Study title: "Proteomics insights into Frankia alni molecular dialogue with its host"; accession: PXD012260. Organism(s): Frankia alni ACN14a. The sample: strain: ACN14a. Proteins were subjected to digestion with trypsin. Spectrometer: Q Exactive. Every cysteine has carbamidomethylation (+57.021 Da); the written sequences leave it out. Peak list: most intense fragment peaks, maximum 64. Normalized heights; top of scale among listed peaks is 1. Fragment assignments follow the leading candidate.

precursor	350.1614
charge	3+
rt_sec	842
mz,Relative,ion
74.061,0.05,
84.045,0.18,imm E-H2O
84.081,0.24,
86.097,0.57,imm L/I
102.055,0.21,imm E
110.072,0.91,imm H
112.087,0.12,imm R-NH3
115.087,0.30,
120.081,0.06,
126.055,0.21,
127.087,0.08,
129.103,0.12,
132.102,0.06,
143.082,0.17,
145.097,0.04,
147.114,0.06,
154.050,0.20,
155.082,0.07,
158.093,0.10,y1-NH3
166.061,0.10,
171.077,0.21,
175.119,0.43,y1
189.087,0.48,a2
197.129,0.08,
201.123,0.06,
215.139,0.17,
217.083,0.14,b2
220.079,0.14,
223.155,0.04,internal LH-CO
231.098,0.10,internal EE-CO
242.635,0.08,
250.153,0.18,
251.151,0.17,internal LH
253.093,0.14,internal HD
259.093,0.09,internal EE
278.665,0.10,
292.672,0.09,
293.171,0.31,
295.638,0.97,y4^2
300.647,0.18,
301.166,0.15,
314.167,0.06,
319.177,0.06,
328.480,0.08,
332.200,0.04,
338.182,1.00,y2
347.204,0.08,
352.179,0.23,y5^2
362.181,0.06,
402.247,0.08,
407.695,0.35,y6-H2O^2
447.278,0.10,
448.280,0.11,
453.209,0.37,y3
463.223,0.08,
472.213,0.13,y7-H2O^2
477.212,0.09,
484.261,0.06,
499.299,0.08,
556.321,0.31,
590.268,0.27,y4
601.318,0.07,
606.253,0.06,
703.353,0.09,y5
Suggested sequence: SEELHDYR
How sure: 99%
Monoisotopic mass: 1047.4621 Da | Precursor mass error: +0.2 ppm | Explained intensity: 59% | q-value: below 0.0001 | Source protein: sulfate adenylyltransferase (cysN, Q0RNX8) | Organism: Frankia alni | Residues the ladder does not order: S1-E2